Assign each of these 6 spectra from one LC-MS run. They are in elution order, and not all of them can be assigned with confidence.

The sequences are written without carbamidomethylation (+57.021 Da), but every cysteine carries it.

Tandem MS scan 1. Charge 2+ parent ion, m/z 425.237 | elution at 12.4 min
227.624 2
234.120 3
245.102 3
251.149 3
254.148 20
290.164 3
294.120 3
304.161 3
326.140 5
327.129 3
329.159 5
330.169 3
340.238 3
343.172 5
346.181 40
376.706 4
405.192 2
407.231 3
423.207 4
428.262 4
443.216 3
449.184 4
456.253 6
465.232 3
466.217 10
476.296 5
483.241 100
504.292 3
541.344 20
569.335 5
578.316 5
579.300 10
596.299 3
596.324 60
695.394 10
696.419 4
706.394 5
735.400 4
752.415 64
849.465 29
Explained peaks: 346.181 y3 +GNR | 483.241 y4 +H | 596.324 y5 +L | 695.394 y6 +V | 752.415 y7 +G | 376.706 y7(2+) | 254.148 b3 +PGV | 504.292 b5 +LH | 329.159 y3-NH3 | 465.232 y4-H2O | 466.217 y4-NH3 | 579.300 y5-NH3 | 476.296 a5 | 849.465 parent | 251.149 int. LH
Putative IDs:
- PGVLHGNR [99%]
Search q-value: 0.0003

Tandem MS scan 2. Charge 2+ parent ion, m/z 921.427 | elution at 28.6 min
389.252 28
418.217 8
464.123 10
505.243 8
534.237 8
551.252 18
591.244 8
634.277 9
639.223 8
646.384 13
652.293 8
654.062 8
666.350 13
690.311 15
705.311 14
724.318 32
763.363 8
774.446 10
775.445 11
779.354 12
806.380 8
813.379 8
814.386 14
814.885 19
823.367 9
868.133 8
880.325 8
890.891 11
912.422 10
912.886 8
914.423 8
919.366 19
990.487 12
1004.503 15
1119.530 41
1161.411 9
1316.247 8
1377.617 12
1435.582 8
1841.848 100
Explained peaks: 389.252 y3 +TIR | 646.384 y6 +SAV | 774.446 y7 +Q | 1004.503 y9 +DN(deam) | 1119.530 y10 +D | 763.363 y14(2+) | 551.252 b5 | 652.293 b6 +T | 634.277 b6-H2O | 1435.582 b14-H2O | 912.422 parent-H2O(2+) | 1841.848 parent
Putative IDs:
- SQTFSTADDN(deam)QSAVTIR [80%]
- SQTFSTADDNQ(deam)SAVTIR [20%]
The doubt is over which residue is modified.

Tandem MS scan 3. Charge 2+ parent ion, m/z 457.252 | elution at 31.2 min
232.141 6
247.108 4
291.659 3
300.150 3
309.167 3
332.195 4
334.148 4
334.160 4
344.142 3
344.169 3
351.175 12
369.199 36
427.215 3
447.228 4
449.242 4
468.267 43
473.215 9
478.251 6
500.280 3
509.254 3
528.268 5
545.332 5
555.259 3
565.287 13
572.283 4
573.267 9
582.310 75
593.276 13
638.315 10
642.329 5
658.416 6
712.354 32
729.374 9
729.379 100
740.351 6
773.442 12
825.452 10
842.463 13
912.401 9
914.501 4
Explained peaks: 232.141 y2 +GR | 369.199 y3 +H | 468.267 y4 +V | 582.310 y5 +N | 291.659 y5(2+) | 729.379 y6 +F | 842.463 y7 +L | 332.195 b3 +ALF | 565.287 y5-NH3 | 712.354 y6-NH3 | 351.175 int. NVH
Putative IDs:
- ALFNVHGR [99%]
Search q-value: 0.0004

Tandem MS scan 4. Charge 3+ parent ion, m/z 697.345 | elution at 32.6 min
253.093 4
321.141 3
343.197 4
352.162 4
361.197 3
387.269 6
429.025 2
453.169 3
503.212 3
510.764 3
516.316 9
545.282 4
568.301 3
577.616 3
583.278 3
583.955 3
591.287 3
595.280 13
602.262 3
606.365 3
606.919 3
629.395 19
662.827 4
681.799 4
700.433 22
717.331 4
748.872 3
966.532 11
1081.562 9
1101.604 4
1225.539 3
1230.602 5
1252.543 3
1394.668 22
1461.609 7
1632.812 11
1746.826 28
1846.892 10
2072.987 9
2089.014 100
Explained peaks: 387.269 y3 +IVR | 516.316 y4 +E | 629.395 y5 +L | 700.433 y6 +A | 966.532 y8 +EH | 1081.562 y9 +D | 662.827 y11(2+) +EN | 1746.826 y15 | 343.197 b4 | 595.280 b6 +DH | 1252.543 b12 | 2089.014 parent | 352.162 int. VDH | 453.169 int. DEHA
Putative IDs:
- SGVVDHVAENDEHALEIVR with an M+1 precursor [85%]

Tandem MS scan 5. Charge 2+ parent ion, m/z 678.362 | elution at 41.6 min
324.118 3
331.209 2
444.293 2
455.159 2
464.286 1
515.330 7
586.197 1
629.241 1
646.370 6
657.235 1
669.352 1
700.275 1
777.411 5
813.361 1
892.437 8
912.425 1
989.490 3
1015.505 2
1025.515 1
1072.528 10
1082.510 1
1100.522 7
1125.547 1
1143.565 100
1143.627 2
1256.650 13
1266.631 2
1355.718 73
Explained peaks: 331.209 y3 +VGR | 444.293 y4 +L | 515.330 y5 +A | 646.370 y6 +M | 777.411 y7 +M | 892.437 y8 +D | 989.490 y9 +P | 1072.528 y10 +T(-h2o) | 1143.565 y11 +A | 1256.650 y12 +I | 464.286 b5 | 912.425 b9 | 1025.515 b10 +L | 1125.547 y11-H2O | 669.352 parent-H2O(2+) | 1355.718 parent
Putative IDs:
- VIAT(-h2o)PDMMALVGR [90%]
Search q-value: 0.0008

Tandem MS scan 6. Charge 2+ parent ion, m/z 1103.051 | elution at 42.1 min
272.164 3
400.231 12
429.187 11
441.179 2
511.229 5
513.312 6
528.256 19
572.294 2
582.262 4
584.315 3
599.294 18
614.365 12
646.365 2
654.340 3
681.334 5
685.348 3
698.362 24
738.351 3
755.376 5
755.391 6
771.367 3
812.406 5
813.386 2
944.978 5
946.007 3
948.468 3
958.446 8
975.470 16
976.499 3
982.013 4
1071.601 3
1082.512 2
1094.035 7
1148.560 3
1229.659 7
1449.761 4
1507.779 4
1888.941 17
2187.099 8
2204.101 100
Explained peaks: 400.231 y4 | 513.312 y5 +L | 614.365 y6 +T | 1229.659 y12 | 1449.761 y14 +GY | 429.187 b3 +NQW | 528.256 b4 +V | 599.294 b5 +A | 698.362 b6 +V | 755.391 b7 +G | 812.406 b8 +G | 975.470 b9 +Y | 511.229 b4-NH3 | 582.262 b5-NH3 | 681.334 b6-NH3 | 738.351 b7-NH3 | 958.446 b9-NH3 | 1094.035 parent-NH3(2+)
Putative IDs:
- NQWVAVGGYPGANYLTLGAPR with an M+1 precursor [50%]
- NQWVAVGGYPGAN(deam)YLTLGAPR [30%]
A deamidated peptide is hard to tell from a heavier isotope of the unmodified one.

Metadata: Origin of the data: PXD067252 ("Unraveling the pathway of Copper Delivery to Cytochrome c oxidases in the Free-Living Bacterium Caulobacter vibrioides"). The specimen is from Caulobacter vibrioides NA1000. The sample: strain: NA1000; material: whole cells. Proteins were proteolysed with trypsin. The instrument in this experiment was timsTOF Pro.